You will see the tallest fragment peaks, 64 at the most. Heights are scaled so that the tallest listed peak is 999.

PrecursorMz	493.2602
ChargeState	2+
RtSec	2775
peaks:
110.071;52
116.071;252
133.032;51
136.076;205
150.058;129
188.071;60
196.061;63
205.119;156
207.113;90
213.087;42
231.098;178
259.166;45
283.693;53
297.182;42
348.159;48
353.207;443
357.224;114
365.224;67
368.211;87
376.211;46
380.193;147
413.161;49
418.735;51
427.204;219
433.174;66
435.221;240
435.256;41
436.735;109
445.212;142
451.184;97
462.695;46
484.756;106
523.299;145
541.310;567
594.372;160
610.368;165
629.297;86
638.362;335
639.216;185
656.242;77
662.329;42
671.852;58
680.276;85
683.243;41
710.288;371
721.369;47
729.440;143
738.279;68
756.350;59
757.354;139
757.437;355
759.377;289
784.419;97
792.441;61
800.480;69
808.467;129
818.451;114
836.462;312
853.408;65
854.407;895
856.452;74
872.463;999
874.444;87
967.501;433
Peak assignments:
  150.058 y1
  348.159 y3
  357.224 b3
  368.211 b7²⁺
  418.735 b8²⁺
  427.204 y4-H2O
  445.212 y4
  523.299 b5-H2O
  541.310 b5
  610.368 a6
  629.297 y6
  638.362 b6
  808.467 a8
  818.451 b8-H2O
  836.462 b8
Candidates:
1. ISRPSPPTM: confident
Formula: C42H72N12O13S; Mass error: -0.4 ppm; Bond coverage: 5 of 8; Observed mass: 984.506 Da

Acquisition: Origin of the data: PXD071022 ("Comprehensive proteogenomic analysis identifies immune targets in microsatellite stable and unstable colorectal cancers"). Source species: Homo sapiens. The sample: material: primary tumor tissue (colon); clinical group: colorectal adenocarcinoma; extract: HLA class I peptides (W6/32 immunoprecipitation). The workflow contained no protease digestion step. Which instrument? Orbitrap Ascend.